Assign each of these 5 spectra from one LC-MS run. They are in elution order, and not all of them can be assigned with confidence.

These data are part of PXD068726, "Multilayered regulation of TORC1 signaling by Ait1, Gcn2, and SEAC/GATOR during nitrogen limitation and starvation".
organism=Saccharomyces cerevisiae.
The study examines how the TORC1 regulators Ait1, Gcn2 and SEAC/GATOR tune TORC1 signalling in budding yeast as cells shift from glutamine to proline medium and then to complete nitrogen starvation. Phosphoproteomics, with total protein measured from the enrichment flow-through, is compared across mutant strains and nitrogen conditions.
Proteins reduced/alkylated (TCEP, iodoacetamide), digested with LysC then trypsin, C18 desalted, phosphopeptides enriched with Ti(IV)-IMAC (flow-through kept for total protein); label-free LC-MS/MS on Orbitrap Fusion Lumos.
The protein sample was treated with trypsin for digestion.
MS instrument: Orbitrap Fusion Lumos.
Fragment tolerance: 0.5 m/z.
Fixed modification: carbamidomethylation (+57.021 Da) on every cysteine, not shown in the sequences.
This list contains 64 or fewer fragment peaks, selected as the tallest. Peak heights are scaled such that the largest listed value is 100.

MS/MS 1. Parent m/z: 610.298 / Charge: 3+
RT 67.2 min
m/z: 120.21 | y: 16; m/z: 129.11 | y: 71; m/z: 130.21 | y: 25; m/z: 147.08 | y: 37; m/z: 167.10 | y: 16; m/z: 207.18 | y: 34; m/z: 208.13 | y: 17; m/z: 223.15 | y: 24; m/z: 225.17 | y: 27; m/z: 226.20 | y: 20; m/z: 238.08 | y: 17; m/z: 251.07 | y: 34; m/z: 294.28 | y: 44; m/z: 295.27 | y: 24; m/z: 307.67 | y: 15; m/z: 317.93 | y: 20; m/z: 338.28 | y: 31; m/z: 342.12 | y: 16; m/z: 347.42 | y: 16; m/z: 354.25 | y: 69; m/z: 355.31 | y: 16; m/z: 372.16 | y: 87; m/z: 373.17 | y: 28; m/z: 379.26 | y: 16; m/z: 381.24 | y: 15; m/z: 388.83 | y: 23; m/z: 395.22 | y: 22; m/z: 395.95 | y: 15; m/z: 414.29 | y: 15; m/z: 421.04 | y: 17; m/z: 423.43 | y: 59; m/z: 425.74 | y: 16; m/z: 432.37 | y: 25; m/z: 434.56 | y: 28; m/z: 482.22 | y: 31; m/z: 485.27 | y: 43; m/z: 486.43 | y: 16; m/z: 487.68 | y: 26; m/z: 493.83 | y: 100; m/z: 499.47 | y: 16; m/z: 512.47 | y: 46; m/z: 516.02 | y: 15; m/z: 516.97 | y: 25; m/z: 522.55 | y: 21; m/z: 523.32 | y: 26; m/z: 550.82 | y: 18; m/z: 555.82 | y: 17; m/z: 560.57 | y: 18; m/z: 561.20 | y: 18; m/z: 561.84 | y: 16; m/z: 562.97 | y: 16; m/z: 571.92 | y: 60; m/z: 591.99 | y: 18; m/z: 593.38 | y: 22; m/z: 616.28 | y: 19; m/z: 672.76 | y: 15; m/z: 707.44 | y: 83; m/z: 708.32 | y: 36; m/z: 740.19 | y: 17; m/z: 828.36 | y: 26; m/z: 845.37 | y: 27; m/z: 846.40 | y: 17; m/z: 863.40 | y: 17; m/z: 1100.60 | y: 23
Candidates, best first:
#1 FSHIKPSASS(+79.97)PQSTFK (medium)
#2 FSHIKPSAS(+79.97)SPQSTFK (very low)
#3 FSHIKPS(+79.97)ASSPQSTFK (very low)
What each peak is, assuming the first:
129.11	y1-H2O
147.08	y1
207.18	a2
294.28	y2
354.25	y6(2+) or b3-H2O
372.16	b3
373.17	b3 isotope
388.83	y7-H3PO4(2+)
395.22	y3
425.74	b8-H2O(2+)
432.37	y8-H3PO4(2+)
482.22	y4
485.27	b4
486.43	b4 isotope
516.97	y9(2+)
672.76	y12(2+)
707.44	y6
708.32	y6 isotope
863.40	y8-H3PO4

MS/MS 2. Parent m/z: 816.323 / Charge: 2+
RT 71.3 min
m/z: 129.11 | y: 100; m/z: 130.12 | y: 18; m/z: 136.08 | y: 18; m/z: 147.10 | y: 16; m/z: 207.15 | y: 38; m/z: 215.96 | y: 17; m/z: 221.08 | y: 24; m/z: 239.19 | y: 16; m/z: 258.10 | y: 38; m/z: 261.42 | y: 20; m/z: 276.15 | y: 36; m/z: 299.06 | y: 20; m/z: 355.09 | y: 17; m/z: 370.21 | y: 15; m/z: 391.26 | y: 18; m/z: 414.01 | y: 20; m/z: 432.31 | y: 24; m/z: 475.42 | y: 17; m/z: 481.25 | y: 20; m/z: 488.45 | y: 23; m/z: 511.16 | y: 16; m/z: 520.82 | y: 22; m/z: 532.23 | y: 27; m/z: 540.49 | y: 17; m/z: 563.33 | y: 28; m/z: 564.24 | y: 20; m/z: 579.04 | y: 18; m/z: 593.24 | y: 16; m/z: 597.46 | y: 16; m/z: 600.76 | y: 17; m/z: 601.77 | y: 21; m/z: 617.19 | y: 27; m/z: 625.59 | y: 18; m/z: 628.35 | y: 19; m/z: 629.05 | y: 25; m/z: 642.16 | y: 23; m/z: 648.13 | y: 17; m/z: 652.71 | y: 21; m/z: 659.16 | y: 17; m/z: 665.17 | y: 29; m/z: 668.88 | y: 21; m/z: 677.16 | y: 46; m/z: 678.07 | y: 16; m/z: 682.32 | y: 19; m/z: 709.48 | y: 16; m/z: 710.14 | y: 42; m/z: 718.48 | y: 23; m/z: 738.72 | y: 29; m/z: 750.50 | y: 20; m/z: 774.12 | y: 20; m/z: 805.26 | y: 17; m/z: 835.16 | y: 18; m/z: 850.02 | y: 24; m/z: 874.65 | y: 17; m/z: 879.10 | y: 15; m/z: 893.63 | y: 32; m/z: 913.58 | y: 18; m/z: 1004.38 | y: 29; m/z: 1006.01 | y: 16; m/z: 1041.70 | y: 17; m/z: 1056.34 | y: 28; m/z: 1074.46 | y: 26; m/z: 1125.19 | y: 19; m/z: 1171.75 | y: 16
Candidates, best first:
#1 S(+79.97)FKSTESNIS(+79.97)DEK (low)
#2 SFKS(+79.97)TESNIS(+79.97)DEK (very low)
#3 S(+79.97)FKSTES(+79.97)NISDEK (very low)
#4 S(+79.97)FKST(+79.97)ESNISDEK (very low)
What each peak is, assuming the first:
129.11	y1-H2O
147.10	y1
258.10	y2-H2O
276.15	y2
391.26	y3
432.31	b4-H3PO4 or b8-H3PO4(2+)
1004.38	y9-H3PO4
1056.34	b9-H2O
1074.46	b9

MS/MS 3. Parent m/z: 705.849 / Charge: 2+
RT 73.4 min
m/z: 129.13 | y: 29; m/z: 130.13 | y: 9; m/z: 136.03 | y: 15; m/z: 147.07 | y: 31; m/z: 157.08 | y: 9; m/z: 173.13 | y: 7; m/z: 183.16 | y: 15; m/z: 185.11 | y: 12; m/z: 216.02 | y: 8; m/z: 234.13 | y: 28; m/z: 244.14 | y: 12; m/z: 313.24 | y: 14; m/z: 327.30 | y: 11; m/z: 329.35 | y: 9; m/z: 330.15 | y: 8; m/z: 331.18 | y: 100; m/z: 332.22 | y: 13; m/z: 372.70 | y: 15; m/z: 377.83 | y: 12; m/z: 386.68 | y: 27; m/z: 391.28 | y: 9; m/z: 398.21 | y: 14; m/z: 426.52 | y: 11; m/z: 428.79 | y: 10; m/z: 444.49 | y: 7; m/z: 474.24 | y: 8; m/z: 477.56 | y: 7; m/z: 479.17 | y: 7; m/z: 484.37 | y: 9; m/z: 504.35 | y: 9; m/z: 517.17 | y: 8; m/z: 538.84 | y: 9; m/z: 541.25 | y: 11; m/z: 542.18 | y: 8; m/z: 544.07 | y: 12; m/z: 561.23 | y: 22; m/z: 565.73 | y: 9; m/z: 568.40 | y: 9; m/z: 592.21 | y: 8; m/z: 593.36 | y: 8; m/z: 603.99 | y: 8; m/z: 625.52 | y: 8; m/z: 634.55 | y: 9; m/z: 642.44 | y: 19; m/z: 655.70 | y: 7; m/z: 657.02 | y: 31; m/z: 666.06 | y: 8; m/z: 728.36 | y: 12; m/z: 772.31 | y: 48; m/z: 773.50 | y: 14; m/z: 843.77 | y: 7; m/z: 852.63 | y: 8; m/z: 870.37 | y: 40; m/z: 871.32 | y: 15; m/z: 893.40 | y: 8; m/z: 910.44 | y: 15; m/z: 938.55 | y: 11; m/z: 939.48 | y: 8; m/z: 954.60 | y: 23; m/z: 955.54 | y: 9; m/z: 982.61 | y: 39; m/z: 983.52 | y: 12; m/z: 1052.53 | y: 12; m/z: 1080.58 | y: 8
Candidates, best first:
#1 RATS(+79.97)YPNPLPSK (fairly high)
#2 RAT(+79.97)SYPNPLPSK (very low)
Formula: C59H96N17O21P | Backbone bonds with an ion: 7 of 11 | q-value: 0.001
What each peak is, assuming the first:
129.13	a1 or y1-H2O
136.03	Y immonium
147.07	y1
216.02	y2-H2O
234.13	y2
313.24	y3-H2O
329.35	b3
331.18	y3
386.68	b7-H3PO4(2+)
398.21	b4-H3PO4
444.49	y4
479.17	b4-NH3
484.37	b8(2+)
541.25	y5
561.23	b5-H3PO4
592.21	y10(2+)
657.02	parent-H3PO4(2+)
772.31	b7-H3PO4
773.50	b7-H3PO4 isotope
870.37	b7
871.32	b7 isotope
982.61	b9-H3PO4
983.52	b9-H3PO4 isotope
1080.58	b9

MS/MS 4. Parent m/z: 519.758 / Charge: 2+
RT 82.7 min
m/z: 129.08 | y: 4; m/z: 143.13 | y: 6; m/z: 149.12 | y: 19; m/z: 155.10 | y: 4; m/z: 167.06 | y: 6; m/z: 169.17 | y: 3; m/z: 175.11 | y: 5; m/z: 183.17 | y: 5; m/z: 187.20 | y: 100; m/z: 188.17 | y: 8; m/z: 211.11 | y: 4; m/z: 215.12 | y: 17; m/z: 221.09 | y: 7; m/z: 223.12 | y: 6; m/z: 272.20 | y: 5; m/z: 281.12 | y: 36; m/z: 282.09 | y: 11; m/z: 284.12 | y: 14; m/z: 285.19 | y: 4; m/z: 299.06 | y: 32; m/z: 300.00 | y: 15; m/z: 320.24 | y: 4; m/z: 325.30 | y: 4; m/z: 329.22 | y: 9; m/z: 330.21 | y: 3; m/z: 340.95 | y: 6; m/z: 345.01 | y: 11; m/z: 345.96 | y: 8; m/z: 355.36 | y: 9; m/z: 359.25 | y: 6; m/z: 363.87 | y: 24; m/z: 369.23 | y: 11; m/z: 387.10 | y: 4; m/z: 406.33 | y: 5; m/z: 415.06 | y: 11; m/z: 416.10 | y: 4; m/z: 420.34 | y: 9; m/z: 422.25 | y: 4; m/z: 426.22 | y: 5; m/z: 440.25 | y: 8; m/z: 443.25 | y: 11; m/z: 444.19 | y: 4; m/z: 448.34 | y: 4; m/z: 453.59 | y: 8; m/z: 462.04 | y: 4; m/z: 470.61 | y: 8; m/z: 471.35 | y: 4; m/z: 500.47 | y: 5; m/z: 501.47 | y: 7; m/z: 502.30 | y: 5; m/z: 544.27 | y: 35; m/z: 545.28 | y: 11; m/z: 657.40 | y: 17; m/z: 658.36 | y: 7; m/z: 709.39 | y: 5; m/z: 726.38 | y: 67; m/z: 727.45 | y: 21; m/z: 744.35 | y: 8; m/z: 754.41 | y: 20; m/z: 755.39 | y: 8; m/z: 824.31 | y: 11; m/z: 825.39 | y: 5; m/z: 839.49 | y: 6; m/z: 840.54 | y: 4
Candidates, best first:
#1 TLS(+79.97)LTNGPR (high)
Formula: C40H72N13O17P | Backbone bonds with an ion: 7 of 8 | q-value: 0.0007
What each peak is:
175.11	y1
187.20	a2
215.12	b2
272.20	y2
284.12	b3-H3PO4
329.22	y3
363.87	y7-H3PO4(2+)
420.34	y8-H3PO4(2+)
426.22	y4-NH3
443.25	y4
444.19	y4 isotope
544.27	y5
545.28	y5 isotope
657.40	y6
658.36	y6 isotope
726.38	y7-H3PO4
727.45	y7-H3PO4 isotope
824.31	y7
825.39	y7 isotope
839.49	y8-H3PO4

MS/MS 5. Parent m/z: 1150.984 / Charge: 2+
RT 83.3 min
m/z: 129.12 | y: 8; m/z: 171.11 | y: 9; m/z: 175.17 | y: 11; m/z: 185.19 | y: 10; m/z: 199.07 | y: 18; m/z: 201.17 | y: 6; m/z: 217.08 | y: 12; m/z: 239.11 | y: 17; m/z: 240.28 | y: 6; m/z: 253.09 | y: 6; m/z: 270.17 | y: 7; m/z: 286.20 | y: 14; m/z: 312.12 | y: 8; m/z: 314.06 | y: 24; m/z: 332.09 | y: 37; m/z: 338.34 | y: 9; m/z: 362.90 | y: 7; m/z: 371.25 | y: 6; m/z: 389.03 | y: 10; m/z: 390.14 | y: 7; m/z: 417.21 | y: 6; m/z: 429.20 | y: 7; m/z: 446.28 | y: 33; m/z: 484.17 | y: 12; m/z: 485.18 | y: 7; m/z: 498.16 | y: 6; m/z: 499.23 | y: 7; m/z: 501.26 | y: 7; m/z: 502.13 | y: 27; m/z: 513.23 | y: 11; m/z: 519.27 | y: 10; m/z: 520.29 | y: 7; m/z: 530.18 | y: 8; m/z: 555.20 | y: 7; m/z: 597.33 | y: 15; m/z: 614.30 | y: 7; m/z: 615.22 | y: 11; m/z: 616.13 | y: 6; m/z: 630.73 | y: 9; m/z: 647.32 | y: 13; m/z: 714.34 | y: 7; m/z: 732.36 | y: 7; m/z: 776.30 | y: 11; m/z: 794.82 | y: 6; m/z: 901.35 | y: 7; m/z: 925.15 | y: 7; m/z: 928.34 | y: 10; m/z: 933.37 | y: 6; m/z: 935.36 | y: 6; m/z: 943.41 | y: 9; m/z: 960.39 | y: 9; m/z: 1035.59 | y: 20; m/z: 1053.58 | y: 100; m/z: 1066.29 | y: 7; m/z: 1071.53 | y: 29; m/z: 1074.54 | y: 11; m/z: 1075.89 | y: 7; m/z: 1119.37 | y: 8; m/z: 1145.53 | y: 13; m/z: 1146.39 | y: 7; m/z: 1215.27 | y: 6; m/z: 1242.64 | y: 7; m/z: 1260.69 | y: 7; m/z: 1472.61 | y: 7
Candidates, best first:
#1 DTDIGLVNDDANS(+79.97)DEKENEK (high)
Formula: C88H142N25O45P | Backbone bonds with an ion: 10 of 19 | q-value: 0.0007
What each peak is:
129.12	y1-H2O
199.07	b2-H2O
217.08	b2
314.06	b3-H2O
332.09	b3
390.14	y3
417.21	a4
484.17	b5-H2O
501.26	y4-H2O
502.13	b5
519.27	y4
597.33	b6-H2O
615.22	b6
630.73	y11-H3PO4(2+)
647.32	y5
714.34	b7
776.30	y6
943.41	b9
960.39	y8-H3PO4
1074.54	y9-H3PO4
1145.53	y10-H3PO4
1146.39	y10-H3PO4 isotope